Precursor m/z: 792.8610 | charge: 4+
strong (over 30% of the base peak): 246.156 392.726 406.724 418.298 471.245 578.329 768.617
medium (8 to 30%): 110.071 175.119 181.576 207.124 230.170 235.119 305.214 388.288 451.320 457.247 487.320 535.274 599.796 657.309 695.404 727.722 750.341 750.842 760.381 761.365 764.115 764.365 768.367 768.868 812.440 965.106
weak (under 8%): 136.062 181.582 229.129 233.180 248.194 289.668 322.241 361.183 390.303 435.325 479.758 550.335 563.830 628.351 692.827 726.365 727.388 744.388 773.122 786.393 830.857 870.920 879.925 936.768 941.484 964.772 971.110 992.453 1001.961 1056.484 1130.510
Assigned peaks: 246.156 = y2, 578.329 = b2, 406.724 = b4^2, 471.245 = b5^2, 768.617 = precursor-H3PO4^4 13C, 418.298 = b1, 768.868 = precursor-H3PO4^4 13C2, 657.309 = b8^2, 535.274 = b6^2, 207.124 = int PH-CO, 305.214 = cleaved tag, 175.119 = y1, 110.071 = H immonium, 695.404 = int K[+304.2071]FD, 599.796 = b7^2, 235.119 = int PH, 768.367 = precursor-H3PO4^4, 750.842 = b10^2 13C, 812.440 = b4, 750.341 = b10^2, 786.393 = y11-H3PO4^2, 563.830 = y7^2, 692.827 = b9^2, 628.351 = y8^2, 361.183 = y3, 941.484 = b5, 550.335 = a2, 229.129 = y2-NH3, 390.303 = a1
Top hit: [+304.2071]-LC[+57.0215]PHEQEDADC[+57.0215]SS[+79.9663]ESVK[+304.2071]FDAR 55% / [+304.2071]-LC[+57.0215]PHEQEDADC[+57.0215]S[+79.9663]SESVK[+304.2071]FDAR 40%
Too few site-determining ions to place the modification firmly.
Protein match: Macrophage scavenger receptor types I and II (Msr1, P30204)
Measured neutral mass: 3167.415 Da

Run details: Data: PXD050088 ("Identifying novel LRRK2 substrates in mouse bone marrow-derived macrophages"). The sample was sourced from Mus musculus. The study asks how the Parkinson's disease-linked LRRK2 G2019S variant, and a kinase-dead D1994A mutant, change LRRK2 substrate phosphorylation in mouse bone marrow-derived macrophages after lysosomal damage. Wild-type and mutant macrophages, untreated or treated with LLOMe, were compared by TMTpro 16-plex proteomics and phosphoproteomics with four replicates per condition. Recorded for this sample: material: bone marrow-derived macrophages. Digestion of the proteins employed trypsin. Instrument and fragmentation method: Orbitrap Eclipse, HCD.